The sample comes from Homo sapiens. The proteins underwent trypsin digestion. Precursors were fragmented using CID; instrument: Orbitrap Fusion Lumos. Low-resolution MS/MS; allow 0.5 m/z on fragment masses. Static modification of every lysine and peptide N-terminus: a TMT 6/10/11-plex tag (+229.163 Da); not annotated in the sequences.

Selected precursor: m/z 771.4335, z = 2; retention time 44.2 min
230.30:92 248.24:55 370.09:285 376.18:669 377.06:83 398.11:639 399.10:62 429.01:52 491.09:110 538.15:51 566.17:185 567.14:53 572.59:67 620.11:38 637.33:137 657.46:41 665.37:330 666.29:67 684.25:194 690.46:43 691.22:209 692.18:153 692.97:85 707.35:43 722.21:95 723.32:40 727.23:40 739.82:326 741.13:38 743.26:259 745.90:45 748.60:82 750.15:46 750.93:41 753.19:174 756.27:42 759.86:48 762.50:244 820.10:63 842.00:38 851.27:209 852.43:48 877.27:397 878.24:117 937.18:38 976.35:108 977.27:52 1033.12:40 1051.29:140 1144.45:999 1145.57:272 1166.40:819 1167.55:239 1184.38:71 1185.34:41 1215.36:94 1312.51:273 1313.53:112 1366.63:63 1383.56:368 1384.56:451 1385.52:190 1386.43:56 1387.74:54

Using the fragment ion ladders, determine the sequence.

With a charge of 2+, the precursor at m/z 771.4335 amounts to 1540.852 Da as a neutral molecule.

Reading from the C-terminal end, the y series starts at water plus a proton (19.018):
y1 376.18: +357.16 = K(+229.16)
y2 491.09: +114.91 = D
y3 620.11: +129.02 = E
y4 691.22: +71.11 = A
y(n) 877.27: +186.05 = a gap (could be W, or A + D, or E + G, or S + V, in either order)
y(n) 976.35: +99.08 = V
y(n) 1144.45: +168.10 = a gap (could be A + P, in either order)
y(n) 1215.36: +70.91 = A
Last y -> MH+ (whole peptide): 326.50 = P with the terminal +229.16

Starting from a proton (1.007), the b series reads from the N-terminus:
b2 398.11: +397.10 = a gap (could be A + P, after taking off the terminal +229.16, in either order)
b4 566.17: +168.06 = a gap (could be A + P, in either order)
b5 665.37: +99.20 = V
b6 722.21: +56.84 = G
b7 851.27: +129.06 = E
b9 1051.29: +200.02 = a gap (could be A + E, or C + P, or L/I + S, or T + V, in either order)
b10 1166.40: +115.11 = D
MH+ minus water minus the last b ion: 357.45 = K(+229.16)

These steps get as far as PA<gap 168.06>VGEAEDK, leaving the gaps open.

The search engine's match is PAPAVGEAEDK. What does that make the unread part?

168.06 = PA (calculated 168.090)
The whole peptide comes to 1540.850 Da, against 1540.852 measured.

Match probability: 99%
Interpreted peaks:
- 376.18: y1+
- 491.09: y2+
- 620.11: y3+
- 691.22: y4+
- 877.27: y6+
- 976.35: y7+
- 1144.45: y9+
- 572.59: y9++
- 1215.36: y10+
- 398.11: b2+
- 566.17: b4+
- 665.37: b5+
- 722.21: b6+
- 851.27: b7+
- 1051.29: b9+
- 1166.40: b10+
- 370.09: a2+
- 538.15: a4+
- 762.50: precursor-H2O++
- 377.06: y1+ iso1
- 399.10: b2+ iso1
- 567.14: b4+ iso1
- 666.29: b5+ iso1
- 723.32: b6+ iso1
- 852.43: b7+ iso1
- 878.24: y6+ iso1
- 977.27: y7+ iso1
- 1145.57: y9+ iso1
- 1167.55: b10+ iso1